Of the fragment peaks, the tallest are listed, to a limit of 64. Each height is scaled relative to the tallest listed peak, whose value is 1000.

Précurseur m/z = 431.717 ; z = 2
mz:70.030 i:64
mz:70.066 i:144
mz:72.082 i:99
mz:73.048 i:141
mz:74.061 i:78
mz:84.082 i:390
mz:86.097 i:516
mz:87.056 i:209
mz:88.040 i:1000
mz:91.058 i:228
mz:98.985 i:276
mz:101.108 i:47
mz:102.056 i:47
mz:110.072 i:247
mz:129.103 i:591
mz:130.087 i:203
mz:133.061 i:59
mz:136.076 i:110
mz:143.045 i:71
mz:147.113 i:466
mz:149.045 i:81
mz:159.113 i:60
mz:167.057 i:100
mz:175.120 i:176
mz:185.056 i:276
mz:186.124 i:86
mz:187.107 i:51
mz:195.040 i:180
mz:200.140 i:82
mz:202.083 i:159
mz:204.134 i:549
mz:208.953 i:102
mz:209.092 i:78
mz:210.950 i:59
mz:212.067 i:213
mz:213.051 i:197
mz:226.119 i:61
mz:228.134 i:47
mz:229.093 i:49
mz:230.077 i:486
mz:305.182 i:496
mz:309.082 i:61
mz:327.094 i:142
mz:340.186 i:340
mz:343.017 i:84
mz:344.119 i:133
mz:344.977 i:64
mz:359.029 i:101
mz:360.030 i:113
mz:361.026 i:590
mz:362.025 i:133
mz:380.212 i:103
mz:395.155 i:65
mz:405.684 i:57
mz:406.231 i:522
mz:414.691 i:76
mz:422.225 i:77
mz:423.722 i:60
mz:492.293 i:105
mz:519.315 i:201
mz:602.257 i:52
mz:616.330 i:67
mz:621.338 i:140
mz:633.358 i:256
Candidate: DNNLTTGK (low); DNNITTGK (low)
The sequence fits with Ile and with Leu.
Assigned peaks, taking the likeliest candidate: 147.113 (y1); 204.134 (y2); 305.182 (y3); 406.231 (y4); 519.315 (y5); 633.358 (y6); 230.077 (b2); 344.119 (b3); 129.103 (y1-H2O); 130.087 (y1-NH3); 186.124 (y2-H2O); 187.107 (y2-NH3); 616.330 (y6-NH3); 212.067 (b2-H2O); 213.051 (b2-NH3); 327.094 (b3-NH3); 88.040 (a1); 202.083 (a2); 200.140 (int(NL-CO)); 228.134 (int(NL)); 229.093 (int(NN)); 74.061 (imm. T); 84.082 (imm. K-NH3); 86.097 (imm. L/I); 87.056 (imm. N); 101.108 (imm. K)

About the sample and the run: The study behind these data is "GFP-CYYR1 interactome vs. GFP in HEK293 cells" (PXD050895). The sample comes from Homo sapiens. The study asks which proteins interact with the previously uncharacterised protein CYYR1. HEK293 cells were transfected with GFP-CYYR1 or GFP alone, and lysates were purified on GFP-Trap resin and compared by label-free quantitative proteomics, with five biological replicates per condition. Sample conditions: strain: HEK293; material: cell lysate; extract: GFP-Trap affinity pull-down. Enzymatic digestion was performed using trypsin. Run on Q Exactive HF-X, fragmented with HCD.